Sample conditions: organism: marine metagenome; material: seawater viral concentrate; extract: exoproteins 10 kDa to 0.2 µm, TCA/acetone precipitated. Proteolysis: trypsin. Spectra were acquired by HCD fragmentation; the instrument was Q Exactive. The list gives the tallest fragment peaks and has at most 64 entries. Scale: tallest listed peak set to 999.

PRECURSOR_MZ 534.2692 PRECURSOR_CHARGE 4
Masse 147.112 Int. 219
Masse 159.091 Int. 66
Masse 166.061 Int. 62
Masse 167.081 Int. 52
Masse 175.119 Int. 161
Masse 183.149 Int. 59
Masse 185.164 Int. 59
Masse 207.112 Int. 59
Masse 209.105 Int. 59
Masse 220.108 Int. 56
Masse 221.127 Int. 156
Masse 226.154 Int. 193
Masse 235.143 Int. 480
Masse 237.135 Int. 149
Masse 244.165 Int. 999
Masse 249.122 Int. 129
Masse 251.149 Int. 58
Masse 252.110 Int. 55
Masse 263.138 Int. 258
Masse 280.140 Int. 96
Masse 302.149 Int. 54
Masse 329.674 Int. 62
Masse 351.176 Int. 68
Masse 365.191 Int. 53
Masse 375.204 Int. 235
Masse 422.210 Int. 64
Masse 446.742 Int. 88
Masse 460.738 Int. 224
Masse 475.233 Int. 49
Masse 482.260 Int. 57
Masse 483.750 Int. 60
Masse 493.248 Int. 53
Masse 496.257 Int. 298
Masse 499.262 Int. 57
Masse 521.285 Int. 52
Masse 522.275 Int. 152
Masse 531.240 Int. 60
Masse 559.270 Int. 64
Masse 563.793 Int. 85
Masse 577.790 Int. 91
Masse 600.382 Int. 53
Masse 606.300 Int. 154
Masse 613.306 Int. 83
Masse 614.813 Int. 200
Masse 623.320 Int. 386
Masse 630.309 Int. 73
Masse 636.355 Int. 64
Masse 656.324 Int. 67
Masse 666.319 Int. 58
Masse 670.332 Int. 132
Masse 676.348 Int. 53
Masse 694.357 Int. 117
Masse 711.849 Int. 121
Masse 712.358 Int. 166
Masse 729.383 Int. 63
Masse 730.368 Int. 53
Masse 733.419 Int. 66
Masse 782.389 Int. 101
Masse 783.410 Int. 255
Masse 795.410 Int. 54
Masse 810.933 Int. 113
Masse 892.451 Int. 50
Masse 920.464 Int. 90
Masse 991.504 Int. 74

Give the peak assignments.
147.112 -> y1 | 244.165 -> y2 | 375.204 -> y3 | 522.275 -> y4 | 623.320 -> y5 | 694.357 -> y6 | 795.410 -> y7 | 711.849 -> y13^2 | 263.138 -> b2 | 499.262 -> b4 | 613.306 -> b5 | 783.410 -> b7 | 920.464 -> b8 | 460.738 -> b8^2 | 991.504 -> b9 | 496.257 -> b9^2 | 577.790 -> b10^2 | 606.300 -> b11^2 | 670.332 -> b12^2 | 226.154 -> y2-18 | 676.348 -> y6-18 | 235.143 -> a2 | 221.127 -> int(TF-28) | 237.135 -> int(VH) | 249.122 -> int(TF) | 252.110 -> int(HN) | 280.140 -> int(AHA) | 351.176 -> int(VHN) | 422.210 -> int(HNVA)

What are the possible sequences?
YVVHNVAHAYGQTATFMPK 0.99

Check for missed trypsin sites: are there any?
No missed sites.

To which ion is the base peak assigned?
m/z 244.165 is labelled y2, which refers to the last 2 residues (PK), charge 1+.

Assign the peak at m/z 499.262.
The ion observed at m/z 499.262 is b4. It represents the first 4 residues (YVVH), charge 1+.